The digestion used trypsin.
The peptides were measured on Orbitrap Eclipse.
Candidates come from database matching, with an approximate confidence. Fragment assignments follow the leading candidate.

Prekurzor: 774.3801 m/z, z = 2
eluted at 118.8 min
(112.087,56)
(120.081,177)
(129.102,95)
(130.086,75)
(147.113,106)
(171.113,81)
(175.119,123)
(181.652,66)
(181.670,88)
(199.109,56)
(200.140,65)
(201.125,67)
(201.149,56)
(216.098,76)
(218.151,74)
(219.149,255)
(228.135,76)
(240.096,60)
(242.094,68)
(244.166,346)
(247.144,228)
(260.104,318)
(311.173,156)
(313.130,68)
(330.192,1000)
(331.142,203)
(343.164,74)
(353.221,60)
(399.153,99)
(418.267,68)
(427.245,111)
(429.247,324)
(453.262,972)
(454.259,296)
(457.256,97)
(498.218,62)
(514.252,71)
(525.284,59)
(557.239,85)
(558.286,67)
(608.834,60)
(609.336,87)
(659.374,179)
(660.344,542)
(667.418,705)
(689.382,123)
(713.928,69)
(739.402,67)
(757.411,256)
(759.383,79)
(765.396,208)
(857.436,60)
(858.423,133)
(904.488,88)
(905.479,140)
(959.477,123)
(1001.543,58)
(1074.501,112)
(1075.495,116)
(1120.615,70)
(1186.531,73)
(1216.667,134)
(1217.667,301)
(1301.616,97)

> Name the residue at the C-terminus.
Lysine, symbol K.

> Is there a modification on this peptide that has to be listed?
The answer is no.

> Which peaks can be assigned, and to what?
120.081 = F immonium; 129.102 = y1-H2O; 130.086 = y1-NH3; 147.113 = y1; 200.140 = y2-H2O; 201.125 = y2-NH3; 218.151 = y2; 219.149 = a2; 247.144 = b2; 429.247 = y4; 558.286 = y5; 858.423 = y8; 959.477 = y9; 1074.501 = y10; 1075.495 = y10 M+1; 1301.616 = y12

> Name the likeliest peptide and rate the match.
FVVQDTGGWEPNAK
Posterior probability: 0.99

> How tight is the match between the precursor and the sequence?
Referenced to the computed m/z of 774.3781, the error is +2.6 ppm.